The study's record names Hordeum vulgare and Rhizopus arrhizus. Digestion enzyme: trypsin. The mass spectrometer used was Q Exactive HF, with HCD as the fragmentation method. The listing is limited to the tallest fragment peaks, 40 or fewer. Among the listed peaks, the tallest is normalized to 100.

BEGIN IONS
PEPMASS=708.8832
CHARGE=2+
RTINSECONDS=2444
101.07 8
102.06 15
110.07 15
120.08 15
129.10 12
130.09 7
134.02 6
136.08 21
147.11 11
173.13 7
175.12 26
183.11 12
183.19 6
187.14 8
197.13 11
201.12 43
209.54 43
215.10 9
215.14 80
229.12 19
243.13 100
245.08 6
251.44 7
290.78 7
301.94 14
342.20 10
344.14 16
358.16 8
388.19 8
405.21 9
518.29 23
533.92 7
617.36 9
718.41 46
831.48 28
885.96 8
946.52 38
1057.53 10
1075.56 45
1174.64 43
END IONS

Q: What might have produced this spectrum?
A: IEVEDITVITER
Probability correct: 99%
Close rivals: none in contention

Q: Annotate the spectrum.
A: 243.13 b2, 215.14 a2, 718.41 y6, 1075.56 y9, 1174.64 y10, 201.12 TV internal, 946.52 y8, 831.48 y7, 175.12 y1, 518.29 y4, 229.12 EV internal, 344.14 VED internal, 102.06 immonium E, 183.11 TV-18 internal, 342.20 b3, 617.36 y5, 405.21 y3, 358.16 EVE internal, 388.19 y3-17, 173.13 TV-28 internal, 245.08 ED internal

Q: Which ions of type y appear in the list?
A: y1, y3, y4, y5, y6, y7, y8, y9 and y10.